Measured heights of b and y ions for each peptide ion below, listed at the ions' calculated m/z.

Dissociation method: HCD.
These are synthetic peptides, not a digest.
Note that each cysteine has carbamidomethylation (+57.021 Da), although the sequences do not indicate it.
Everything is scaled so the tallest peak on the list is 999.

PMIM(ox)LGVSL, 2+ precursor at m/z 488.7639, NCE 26
132.102	932	y1+
219.134	999	y2+
342.185	137	b3+
489.220	370	b4+
602.304	151	b5+
659.326	391	b6+
758.394	365	b7+
845.426	127	b8+

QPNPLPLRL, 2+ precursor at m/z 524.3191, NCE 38
132.102	24	y1+
226.119	18	b2+
249.674	28	y4++
288.203	53	y2+
340.162	17	b3+
354.742	30	y6++
401.287	32	y3+
458.772	260	b8++
498.340	999	y4+
611.424	116	y5+
708.477	565	y6+
822.520	413	y7+
919.572	21	y8+

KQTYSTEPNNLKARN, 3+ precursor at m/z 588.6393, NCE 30
133.061	53	y1+
244.651	20	y4++
257.161	158	b2+
289.162	50	y2+
301.193	35	y5++
358.208	154	b3+
358.214	154	y6++
360.199	267	y3+
415.236	31	y7++
419.701	10	b7++
463.762	999	y8++
488.294	406	y4+
521.272	60	b4+
525.249	16	b9++
528.283	50	y9++
578.807	130	y10++
582.270	81	b10++
601.378	170	y5+
608.304	47	b5+
622.323	377	y11++
638.812	20	b11++
703.855	290	y12++
709.352	93	b6+
715.421	130	y6+
754.379	631	y13++
818.408	260	y14++
829.464	77	y7+
838.394	334	b7+
926.517	445	y8+
1049.490	48	b9+
1055.559	42	y9+
1156.607	30	y10+
1163.533	36	b10+
1243.639	51	y11+
1276.617	13	b11+
1406.702	18	y12+

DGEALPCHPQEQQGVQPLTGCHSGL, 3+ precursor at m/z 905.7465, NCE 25
173.056	59	b2+
302.098	222	b3+
373.135	504	b4+
413.214	76	y4+
471.229	204	y9++
486.219	358	b5+
535.258	51	y10++
630.266	123	y6+
677.333	40	y13++
731.314	153	y7+
745.820	99	b13++
774.331	104	b14++
823.865	162	b15++
844.398	45	y8+
887.894	82	b16++
918.439	72	y17++
941.451	999	y9+
986.968	57	y18++
1069.510	102	y10+
1115.510	999	y20++
1172.052	155	y21++
1207.571	78	y22++
1225.599	82	y12+

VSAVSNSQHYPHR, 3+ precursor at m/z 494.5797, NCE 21
175.119	9	y1+
187.108	209	b2+
258.145	37	b3+
286.651	2	y4++
312.178	2	y2+
355.180	4	y5++
357.213	28	b4+
409.231	35	y3+
444.245	2	b5+
455.723	4	b9++
462.725	8	y7++
519.747	32	y8++
537.254	3	b10++
563.263	322	y9++
572.294	13	y4+
612.797	277	y10++
648.316	999	y11++
654.310	5	b12++
691.832	836	y12++
709.353	5	y5+
837.411	1	y6+
924.443	2	y7+

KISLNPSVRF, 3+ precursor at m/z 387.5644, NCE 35
166.086	75	y1+
242.186	180	b2+
278.676	6	b5++
303.174	648	y5++
322.187	113	y2+
329.218	292	b3+
420.253	5	b8++
421.256	421	y3+
442.302	268	b4+
508.288	999	y4+
556.345	80	b5+
605.341	834	y5+
719.383	8	y6+

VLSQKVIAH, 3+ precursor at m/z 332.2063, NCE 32
156.077	999	y1+
213.160	72	b2+
227.114	375	y2+
340.198	165	y3+
391.730	64	y7++
439.266	156	y4+
556.345	43	b5+
567.361	128	y5+

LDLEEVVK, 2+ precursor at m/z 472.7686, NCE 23
147.113	72	y1+
229.118	558	b2+
246.181	39	y2+
342.202	52	b3+
345.250	24	y3+
358.713	82	y6++
416.227	7	y7++
471.245	32	b4+
474.292	107	y4+
600.288	11	b5+
603.335	265	y5+
699.356	29	b6+
716.419	999	y6+
798.424	21	b7+
831.446	590	y7+

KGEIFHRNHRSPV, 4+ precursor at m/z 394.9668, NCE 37
118.086	15	y1+
186.124	23	b2+
215.139	602	y2+
298.169	30	y5++
302.171	104	y3+
315.166	176	b3+
334.850	71	y8+++
355.191	16	y6++
383.872	35	y9+++
421.567	31	y10+++
425.899	35	b10+++
428.250	60	b4+
433.241	270	y7++
458.272	144	y4+
483.588	14	y12+++
487.260	17	b12+++
501.771	880	y8++
560.294	73	b9++
575.305	999	y9++
595.331	131	y5+
631.847	450	y10++
696.368	19	y11++
709.374	162	y6+